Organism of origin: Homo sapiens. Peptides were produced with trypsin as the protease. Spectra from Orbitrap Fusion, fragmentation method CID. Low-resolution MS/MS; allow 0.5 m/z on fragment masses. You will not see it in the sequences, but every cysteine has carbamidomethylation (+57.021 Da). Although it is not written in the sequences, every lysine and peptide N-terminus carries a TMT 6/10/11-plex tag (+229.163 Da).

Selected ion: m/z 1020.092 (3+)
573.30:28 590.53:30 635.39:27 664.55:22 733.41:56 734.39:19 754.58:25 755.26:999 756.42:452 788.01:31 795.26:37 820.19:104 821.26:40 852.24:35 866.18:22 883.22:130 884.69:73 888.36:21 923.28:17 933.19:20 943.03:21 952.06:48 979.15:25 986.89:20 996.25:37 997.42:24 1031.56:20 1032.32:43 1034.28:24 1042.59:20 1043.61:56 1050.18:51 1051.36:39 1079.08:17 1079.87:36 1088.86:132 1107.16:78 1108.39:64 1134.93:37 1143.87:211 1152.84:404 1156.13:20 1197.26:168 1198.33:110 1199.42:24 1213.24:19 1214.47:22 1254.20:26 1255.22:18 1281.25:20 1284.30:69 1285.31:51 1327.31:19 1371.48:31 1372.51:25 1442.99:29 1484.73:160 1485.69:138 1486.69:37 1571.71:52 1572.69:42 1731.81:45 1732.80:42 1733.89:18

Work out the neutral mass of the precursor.
(m/z − 1.00728) × 3 = 3057.254 Da.

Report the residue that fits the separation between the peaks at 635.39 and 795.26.
The gap is 159.87, which matches cysteine (C) with carbamidomethylation, residue mass 160.03.

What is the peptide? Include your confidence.
  TGSCCGPTFSSLSCGGGCLQPCCYR (confident)

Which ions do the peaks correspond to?
755.26 -> y5 | 883.22 -> y6 | 788.01 -> y13 2+ | 635.39 -> b4 | 795.26 -> b5 | 852.24 -> b6 | 1197.26 -> b9 | 1371.48 -> b11 | 1484.73 -> b12 | 1571.71 -> b13 | 1731.81 -> b14 | 952.06 -> b17 2+ | 1088.86 -> b19 2+ | 1152.84 -> b20 2+ | 1143.87 -> b20-H2O 2+ or b20-NH3 2+ | 756.42 -> y5 iso1 | 1198.33 -> b9 iso1 | 1372.51 -> b11 iso1 | 1485.69 -> b12 iso1 | 1572.69 -> b13 iso1 | 1732.80 -> b14 iso1

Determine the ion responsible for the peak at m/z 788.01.
The peak at m/z 788.01 is y13 2+: the last 13 residues (SCGGGCLQPCCYR), charge 2+.